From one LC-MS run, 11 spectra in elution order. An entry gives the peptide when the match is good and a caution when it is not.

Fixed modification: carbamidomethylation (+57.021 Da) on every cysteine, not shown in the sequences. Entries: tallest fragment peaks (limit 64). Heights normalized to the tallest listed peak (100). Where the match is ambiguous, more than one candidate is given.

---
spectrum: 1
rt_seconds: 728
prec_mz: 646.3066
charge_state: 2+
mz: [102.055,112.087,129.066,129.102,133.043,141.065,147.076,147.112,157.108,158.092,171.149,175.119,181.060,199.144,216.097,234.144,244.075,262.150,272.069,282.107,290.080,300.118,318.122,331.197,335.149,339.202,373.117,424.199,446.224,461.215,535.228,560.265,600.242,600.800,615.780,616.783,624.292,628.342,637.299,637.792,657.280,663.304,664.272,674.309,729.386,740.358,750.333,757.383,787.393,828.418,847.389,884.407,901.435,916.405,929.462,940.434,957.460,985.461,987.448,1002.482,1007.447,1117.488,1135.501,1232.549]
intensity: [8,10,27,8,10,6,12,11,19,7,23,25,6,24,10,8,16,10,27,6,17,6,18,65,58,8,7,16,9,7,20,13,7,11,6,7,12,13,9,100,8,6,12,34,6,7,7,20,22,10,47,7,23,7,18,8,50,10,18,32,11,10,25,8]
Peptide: RQTLEEAECR, 0.99
Monoisotopic mass: 1290.5986 Da
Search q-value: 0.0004
Termini: one end was not made by the enzyme
Order not fixed by the main ion series: T3-E5
Fragment annotation: 102.055 is imm E; 112.087 is imm R-NH3; 133.043 is imm C(cam); 157.108 is y1-H2O+; 158.092 is y1-NH3+; 175.119 is y1+; 318.122 is y2-NH3+; 335.149 is y2+; 535.228 is y4+; 628.342 is b5+; 637.299 is p-H2O++; 637.792 is p-NH3++; 664.272 is y5+; 729.386 is a6+; 740.358 is b6-NH3+; 757.383 is b6+; 828.418 is b7+; 929.462 is a8+; 940.434 is b8-NH3+; 957.460 is b8+; 1007.447 is y8+; 1117.488 is b9+; 1135.501 is y9+

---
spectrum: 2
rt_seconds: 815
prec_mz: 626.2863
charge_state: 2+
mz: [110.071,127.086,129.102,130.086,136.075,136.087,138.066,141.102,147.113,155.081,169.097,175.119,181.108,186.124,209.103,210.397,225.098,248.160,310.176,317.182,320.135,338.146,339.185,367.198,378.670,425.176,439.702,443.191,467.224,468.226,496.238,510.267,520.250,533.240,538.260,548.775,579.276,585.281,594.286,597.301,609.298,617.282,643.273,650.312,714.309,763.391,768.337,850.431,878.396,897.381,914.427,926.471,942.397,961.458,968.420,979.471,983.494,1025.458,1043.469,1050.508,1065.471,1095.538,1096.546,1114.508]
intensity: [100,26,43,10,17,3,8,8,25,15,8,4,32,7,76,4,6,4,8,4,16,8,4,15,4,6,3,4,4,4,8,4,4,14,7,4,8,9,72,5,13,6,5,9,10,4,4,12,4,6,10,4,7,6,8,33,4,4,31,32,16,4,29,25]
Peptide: HAESIAM(+15.99)EGYK, 0.99
Monoisotopic mass: 1250.5601 Da
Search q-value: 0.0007
Termini: one end was not made by the enzyme
Order not fixed by the main ion series: none
Fragment annotation: 110.071 is imm H; 129.102 is y1-H2O+; 130.086 is y1-NH3+; 136.075 is imm Y; 147.113 is y1+; 181.108 is a2+; 209.103 is b2+; 310.176 is y2+; 320.135 is b3-H2O+; 338.146 is b3+; 367.198 is y3+; 378.670 is b7++; 425.176 is b4+; 443.191 is b8++; 496.238 is y4+; 510.267 is a5+; 520.250 is b5-H2O+; 538.260 is b5+; 579.276 is y5-CH4SO+; 594.286 is p-CH4SO++; 609.298 is b6+; 617.282 is p-H2O++; 643.273 is y5+; 650.312 is y6-CH4SO+; 714.309 is y6+; 850.431 is y8-CH4SO+; 878.396 is b9-CH4SO+; 914.427 is y8+; 942.397 is b9+; 979.471 is y9-CH4SO+; 1025.458 is y9-H2O+; 1043.469 is y9+; 1050.508 is y10-CH4SO+; 1114.508 is y10+

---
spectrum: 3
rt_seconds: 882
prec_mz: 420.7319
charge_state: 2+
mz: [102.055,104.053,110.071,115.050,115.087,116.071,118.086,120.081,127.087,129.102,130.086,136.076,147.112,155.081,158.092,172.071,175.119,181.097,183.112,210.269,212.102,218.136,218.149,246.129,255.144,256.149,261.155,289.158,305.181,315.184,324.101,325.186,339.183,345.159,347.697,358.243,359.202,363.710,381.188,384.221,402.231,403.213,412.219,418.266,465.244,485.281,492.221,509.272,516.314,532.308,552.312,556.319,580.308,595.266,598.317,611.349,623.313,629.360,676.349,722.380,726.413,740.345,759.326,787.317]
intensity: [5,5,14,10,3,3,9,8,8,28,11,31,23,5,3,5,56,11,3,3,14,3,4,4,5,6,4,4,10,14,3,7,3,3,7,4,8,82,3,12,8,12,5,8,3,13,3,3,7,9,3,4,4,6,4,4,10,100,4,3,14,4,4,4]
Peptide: GGPPNLSAK, 0.99
Monoisotopic mass: 839.4501 Da
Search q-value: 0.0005
Termini: one end was not made by the enzyme
Order not fixed by the main ion series: none
Fragment annotation: 115.050 is b2+; 127.087 is internal GP-CO; 129.102 is y1-H2O+; 130.086 is y1-NH3+; 147.112 is y1+; 155.081 is internal GP; 212.102 is b3+; 218.149 is y2+; 305.181 is y3+; 315.184 is y6++; 325.186 is internal PNL; 363.710 is y7++; 412.219 is p-NH3++; 418.266 is y4+; 509.272 is internal PPNLS; 532.308 is y5+; 580.308 is internal PPNLSA; 611.349 is y6-H2O+; 623.313 is b7+; 629.360 is y6+; 726.413 is y7+

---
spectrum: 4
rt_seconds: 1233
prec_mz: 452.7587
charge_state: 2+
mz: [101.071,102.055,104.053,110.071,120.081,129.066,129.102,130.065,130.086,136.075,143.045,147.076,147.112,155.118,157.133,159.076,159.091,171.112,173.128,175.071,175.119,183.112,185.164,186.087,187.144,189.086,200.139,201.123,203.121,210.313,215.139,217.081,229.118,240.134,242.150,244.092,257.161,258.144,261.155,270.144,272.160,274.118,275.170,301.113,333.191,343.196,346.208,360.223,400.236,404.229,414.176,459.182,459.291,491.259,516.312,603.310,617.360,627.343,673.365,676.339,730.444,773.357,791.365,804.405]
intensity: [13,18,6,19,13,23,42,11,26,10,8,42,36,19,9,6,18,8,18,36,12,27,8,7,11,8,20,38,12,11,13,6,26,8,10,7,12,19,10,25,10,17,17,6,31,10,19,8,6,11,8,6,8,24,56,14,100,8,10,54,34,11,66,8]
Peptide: SSLTGLAQK, 0.99
Monoisotopic mass: 903.5025 Da
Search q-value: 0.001
Termini: one end was not made by the enzyme
Order not fixed by the main ion series: none
Fragment annotation: 101.071 is imm Q; 129.102 is y1-H2O+; 130.086 is y1-NH3+; 147.076 is a2+; 147.112 is y1+; 175.071 is b2+; 242.150 is internal GLA; 257.161 is y2-H2O+; 258.144 is y2-NH3+; 270.144 is b3-H2O+; 272.160 is internal LTG; 275.170 is y2+; 343.196 is internal TGLA; 346.208 is y3+; 400.236 is y8-H2O++; 459.291 is y4+; 516.312 is y5+; 617.360 is y6+; 730.444 is y7+

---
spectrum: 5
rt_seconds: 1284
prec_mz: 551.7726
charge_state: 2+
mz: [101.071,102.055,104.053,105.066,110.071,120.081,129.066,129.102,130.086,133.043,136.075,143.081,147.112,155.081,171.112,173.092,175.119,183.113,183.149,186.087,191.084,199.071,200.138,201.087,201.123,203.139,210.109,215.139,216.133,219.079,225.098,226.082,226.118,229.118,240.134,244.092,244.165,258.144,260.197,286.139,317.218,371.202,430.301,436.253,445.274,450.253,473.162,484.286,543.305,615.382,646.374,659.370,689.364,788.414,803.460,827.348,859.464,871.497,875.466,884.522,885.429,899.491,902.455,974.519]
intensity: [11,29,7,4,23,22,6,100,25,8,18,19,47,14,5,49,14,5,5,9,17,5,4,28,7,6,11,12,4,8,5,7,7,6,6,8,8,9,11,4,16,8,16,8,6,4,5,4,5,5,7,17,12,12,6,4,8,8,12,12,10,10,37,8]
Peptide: AENENDLGIK, 0.99
Monoisotopic mass: 1101.5302 Da
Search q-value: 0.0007
Termini: one end was not made by the enzyme
Order not fixed by the main ion series: A1-E2, N5-D6
Fragment annotation: 102.055 is imm E; 129.102 is y1-H2O+; 130.086 is y1-NH3+; 147.112 is y1+; 173.092 is a2+; 201.087 is b2+; 260.197 is y2+; 286.139 is internal DLG; 317.218 is y3+; 430.301 is y4+; 473.162 is internal NEND; 659.370 is y6+; 788.414 is y7+; 885.429 is y8-NH3+; 902.455 is y8+

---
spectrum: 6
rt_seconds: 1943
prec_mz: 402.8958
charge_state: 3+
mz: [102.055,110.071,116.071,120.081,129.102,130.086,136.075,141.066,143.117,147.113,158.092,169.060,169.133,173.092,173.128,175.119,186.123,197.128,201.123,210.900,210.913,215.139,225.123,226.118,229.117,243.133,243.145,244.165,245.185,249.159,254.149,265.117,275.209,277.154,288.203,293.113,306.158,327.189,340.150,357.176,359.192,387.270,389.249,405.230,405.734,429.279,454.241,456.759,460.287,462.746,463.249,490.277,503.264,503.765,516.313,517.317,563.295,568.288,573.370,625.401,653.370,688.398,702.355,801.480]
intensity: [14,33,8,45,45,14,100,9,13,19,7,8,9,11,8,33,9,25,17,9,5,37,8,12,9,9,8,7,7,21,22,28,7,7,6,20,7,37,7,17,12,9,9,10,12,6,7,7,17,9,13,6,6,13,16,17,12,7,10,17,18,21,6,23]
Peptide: LYELDLANKK, 0.99
Monoisotopic mass: 1205.6656 Da
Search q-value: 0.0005
Termini: one end was not made by the enzyme
Order not fixed by the main ion series: L1-Y2
Fragment annotation: 102.055 is imm E; 129.102 is y1-H2O+; 130.086 is y1-NH3+; 136.075 is imm Y; 147.113 is y1+; 249.159 is a2+; 275.209 is y2+; 277.154 is b2+; 389.249 is y3+; 456.759 is y8-H2O++; 460.287 is y4+; 573.370 is y5+; 688.398 is y6+; 801.480 is y7+

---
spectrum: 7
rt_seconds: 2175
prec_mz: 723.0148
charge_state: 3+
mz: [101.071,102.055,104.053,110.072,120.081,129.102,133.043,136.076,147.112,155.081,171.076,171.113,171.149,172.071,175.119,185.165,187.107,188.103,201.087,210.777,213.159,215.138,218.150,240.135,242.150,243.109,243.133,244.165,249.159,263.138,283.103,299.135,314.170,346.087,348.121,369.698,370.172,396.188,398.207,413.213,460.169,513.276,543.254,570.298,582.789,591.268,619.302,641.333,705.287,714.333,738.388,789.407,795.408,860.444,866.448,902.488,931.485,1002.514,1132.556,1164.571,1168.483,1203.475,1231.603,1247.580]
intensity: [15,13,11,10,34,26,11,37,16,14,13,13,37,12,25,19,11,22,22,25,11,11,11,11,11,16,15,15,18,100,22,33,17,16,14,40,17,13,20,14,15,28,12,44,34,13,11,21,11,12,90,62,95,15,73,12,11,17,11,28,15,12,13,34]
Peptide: GNAGLFGSQGNP(+15.99)GQAGPAGPSGPR, 0.40
Fragment annotation: 101.071 is imm Q; 120.081 is imm F; 155.081 is internal GP; 171.076 is internal P(+15.99)G; 171.113 is internal GL; 172.071 is b2+; 175.119 is y1+; 242.150 is internal AGL; 243.109 is b3+; 283.103 is b4-NH3+; 299.135 is internal P(+15.99)GQ; 369.698 is y8++; 370.172 is internal P(+15.99)GQA; 396.188 is b5-NH3+; 398.207 is y9++; 413.213 is b5+; 513.276 is y5+; 543.254 is b6-NH3+; 570.298 is y6+; 582.789 is y13++; 641.333 is y7+; 738.388 is y8+; 795.408 is y9+; 866.448 is y10+; 1164.571 is y13+

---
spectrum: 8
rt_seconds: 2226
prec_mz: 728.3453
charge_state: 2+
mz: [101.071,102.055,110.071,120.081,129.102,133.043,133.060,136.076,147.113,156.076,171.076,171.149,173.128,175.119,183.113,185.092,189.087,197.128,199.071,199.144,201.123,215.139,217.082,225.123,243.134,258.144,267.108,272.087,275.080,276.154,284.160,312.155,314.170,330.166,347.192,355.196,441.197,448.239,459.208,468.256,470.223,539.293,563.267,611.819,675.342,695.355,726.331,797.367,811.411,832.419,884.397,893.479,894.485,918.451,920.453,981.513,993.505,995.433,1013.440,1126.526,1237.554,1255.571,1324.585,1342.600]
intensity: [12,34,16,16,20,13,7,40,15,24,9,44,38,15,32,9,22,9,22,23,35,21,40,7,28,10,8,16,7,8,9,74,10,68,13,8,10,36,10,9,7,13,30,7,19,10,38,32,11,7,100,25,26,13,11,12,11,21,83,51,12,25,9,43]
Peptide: ISELESAYDTAEK, 0.99
Monoisotopic mass: 1454.6777 Da
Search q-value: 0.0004
Termini: one end was not made by the enzyme
Order not fixed by the main ion series: none
Fragment annotation: 102.055 is imm E; 129.102 is y1-H2O+; 136.076 is imm Y; 147.113 is y1+; 173.128 is a2+; 183.113 is b2-H2O+; 189.087 is internal SE-CO; 199.071 is internal SE-H2O; 201.123 is b2+; 215.139 is internal EL-CO; 217.082 is internal SE; 225.123 is internal EL-H2O; 243.134 is internal EL; 258.144 is y2-H2O+; 276.154 is y2+; 312.155 is b3-H2O+; 330.166 is b3+; 347.192 is y3+; 448.239 is y4+; 459.208 is internal SELE; 563.267 is y5+; 726.331 is y6+; 797.367 is y7+; 884.397 is y8+; 995.433 is y9-H2O+; 1013.440 is y9+; 1126.526 is y10+; 1237.554 is y11-H2O+; 1255.571 is y11+; 1324.585 is y12-H2O+; 1342.600 is y12+

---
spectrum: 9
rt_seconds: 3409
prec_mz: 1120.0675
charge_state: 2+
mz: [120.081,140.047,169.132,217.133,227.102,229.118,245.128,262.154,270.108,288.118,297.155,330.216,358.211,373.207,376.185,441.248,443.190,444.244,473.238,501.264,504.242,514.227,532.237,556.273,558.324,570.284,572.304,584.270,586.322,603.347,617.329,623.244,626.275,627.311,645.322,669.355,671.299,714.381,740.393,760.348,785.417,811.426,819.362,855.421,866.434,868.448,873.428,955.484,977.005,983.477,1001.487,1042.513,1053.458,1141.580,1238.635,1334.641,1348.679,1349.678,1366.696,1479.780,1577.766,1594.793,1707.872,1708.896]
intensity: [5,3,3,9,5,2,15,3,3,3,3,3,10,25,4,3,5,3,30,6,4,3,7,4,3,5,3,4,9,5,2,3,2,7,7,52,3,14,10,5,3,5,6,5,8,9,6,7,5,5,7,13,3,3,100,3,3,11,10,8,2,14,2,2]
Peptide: ASEPFIDLQPISAGAAPAGAPEK as its M+2 isotope, 0.80; alternatively ASEPFIDLQ(+0.98)PISAGAAPAGAPEK as its M+1 isotope, 0.10
The 1 Da shift has two readings: isotope or deamidation.
Fragment annotation (top candidate): 120.081 is imm F; 270.108 is b3-H2O+; 288.118 is b3+; 297.155 is internal GAAP; 358.211 is internal PFI; 373.207 is y3+; 376.185 is internal FID; 444.244 is y4+; 473.238 is internal PFID; 501.264 is y5+; 504.242 is a5+; 514.227 is b5-H2O+; 532.237 is b5+; 572.304 is y6+; 586.322 is internal PFIDL; 617.329 is a6+; 627.311 is b6-H2O+; 645.322 is b6+; 669.355 is y7+; 714.381 is internal PFIDLQ; 740.393 is y8+; 760.348 is b7+; 811.426 is y9+; 855.421 is b8-H2O+; 868.448 is y10+; 873.428 is b8+; 983.477 is b9-H2O+; 1001.487 is b9+

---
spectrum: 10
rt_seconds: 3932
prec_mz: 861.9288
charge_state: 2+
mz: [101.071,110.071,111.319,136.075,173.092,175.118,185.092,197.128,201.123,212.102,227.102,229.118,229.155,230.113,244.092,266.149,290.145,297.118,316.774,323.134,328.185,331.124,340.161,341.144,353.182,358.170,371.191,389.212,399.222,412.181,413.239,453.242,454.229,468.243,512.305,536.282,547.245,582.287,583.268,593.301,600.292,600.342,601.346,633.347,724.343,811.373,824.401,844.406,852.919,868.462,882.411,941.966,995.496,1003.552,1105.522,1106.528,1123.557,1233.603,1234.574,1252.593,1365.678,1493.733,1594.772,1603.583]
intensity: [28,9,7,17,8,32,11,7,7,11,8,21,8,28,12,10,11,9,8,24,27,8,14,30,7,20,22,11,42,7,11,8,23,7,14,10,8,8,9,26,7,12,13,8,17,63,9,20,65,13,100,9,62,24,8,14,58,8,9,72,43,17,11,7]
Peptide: QTQLEQLASMGFVDR, 0.99
Monoisotopic mass: 1721.8407 Da
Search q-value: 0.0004
Termini: one end was not made by the enzyme
Order not fixed by the main ion series: none
Fragment annotation: 101.071 is a1+; 175.118 is y1+; 212.102 is b2-H2O+; 230.113 is b2+; 290.145 is y2+; 340.161 is b3-H2O+; 341.144 is b3-NH3+; 353.182 is internal QLE-H2O; 358.170 is b3+; 371.191 is internal QLE; 389.212 is y3+; 453.242 is b4-H2O+; 454.229 is b4-NH3+; 536.282 is y4+; 582.287 is b5-H2O+; 583.268 is b5-NH3+; 593.301 is y5+; 600.292 is b5+; 724.343 is y6+; 811.373 is y7+; 852.919 is p-H2O++; 882.411 is y8+; 995.496 is y9+; 1106.528 is y10-NH3+; 1123.557 is y10+; 1234.574 is y11-H2O+; 1252.593 is y11+; 1365.678 is y12+; 1493.733 is y13+; 1594.772 is y14+

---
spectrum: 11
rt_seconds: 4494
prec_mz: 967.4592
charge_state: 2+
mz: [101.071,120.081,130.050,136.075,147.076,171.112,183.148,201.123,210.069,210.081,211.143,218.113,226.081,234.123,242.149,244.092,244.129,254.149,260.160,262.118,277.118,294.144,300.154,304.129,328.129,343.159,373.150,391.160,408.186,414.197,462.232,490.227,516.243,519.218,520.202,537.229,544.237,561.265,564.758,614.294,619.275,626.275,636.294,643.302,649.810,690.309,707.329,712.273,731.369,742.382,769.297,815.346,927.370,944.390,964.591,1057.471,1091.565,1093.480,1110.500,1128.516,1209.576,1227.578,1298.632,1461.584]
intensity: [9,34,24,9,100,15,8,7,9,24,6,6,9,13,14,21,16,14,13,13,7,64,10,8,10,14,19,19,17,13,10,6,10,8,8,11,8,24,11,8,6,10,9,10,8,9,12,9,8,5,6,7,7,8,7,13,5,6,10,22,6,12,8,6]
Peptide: ASLQNEGDELAVAVENFQ, 0.99
Monoisotopic mass: 1932.9065 Da
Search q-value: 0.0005
Termini: one end was not made by the enzyme
Order not fixed by the main ion series: A1-E6, G7-D8
Fragment annotation: 101.071 is imm Q; 120.081 is imm F; 130.050 is y1-NH3+; 147.076 is y1+; 171.112 is internal AV; 201.123 is internal SL; 226.081 is internal NE-H2O; 234.123 is internal NF-CO; 242.149 is internal LQ; 244.092 is internal NE; 254.149 is b3-H2O+; 262.118 is internal NF; 277.118 is y2-NH3+; 294.144 is y2+; 300.154 is internal AVE; 343.159 is internal VEN; 391.160 is y3-NH3+; 408.186 is y3+; 414.197 is internal AVEN; 490.227 is internal VENF; 519.218 is y4-H2O+; 520.202 is y4-NH3+; 537.229 is y4+; 619.275 is y5-NH3+; 626.275 is b6-NH3+; 636.294 is y5+; 643.302 is b6+; 690.309 is y6-NH3+; 707.329 is y6+; 815.346 is b8+; 927.370 is b9-NH3+; 944.390 is b9+; 1057.471 is b10+; 1110.500 is b11-H2O+; 1128.516 is b11+; 1209.576 is b12-H2O+; 1227.578 is b12+

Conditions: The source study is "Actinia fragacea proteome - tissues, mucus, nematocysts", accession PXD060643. Sampled organism(s): Actinia fragacea. Sample details: extract: SDT buffer protein extract, trypsin digest. Proteolysis was carried out with trypsin. Measurements were performed with Q Exactive HF as the instrument.